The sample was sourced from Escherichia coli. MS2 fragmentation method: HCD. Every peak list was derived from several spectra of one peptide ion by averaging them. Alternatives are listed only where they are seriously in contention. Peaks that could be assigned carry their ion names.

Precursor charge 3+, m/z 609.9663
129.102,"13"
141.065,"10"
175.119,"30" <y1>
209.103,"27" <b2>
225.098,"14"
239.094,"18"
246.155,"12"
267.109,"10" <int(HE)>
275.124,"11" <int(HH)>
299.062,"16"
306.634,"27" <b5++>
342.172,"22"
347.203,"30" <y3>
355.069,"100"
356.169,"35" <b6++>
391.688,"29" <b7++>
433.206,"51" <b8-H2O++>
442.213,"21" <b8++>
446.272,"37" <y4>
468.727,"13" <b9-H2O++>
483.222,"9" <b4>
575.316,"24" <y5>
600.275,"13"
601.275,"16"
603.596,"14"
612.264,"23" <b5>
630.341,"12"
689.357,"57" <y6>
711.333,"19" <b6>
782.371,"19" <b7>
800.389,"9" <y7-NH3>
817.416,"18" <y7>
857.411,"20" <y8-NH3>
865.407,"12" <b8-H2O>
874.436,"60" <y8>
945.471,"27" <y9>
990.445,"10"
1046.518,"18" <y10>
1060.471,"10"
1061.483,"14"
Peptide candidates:
- AHHHEVATAGQNEVATR | 99%
Calculated mass: 1826.8772 Da | Backbone bonds with an ion: 13 of 16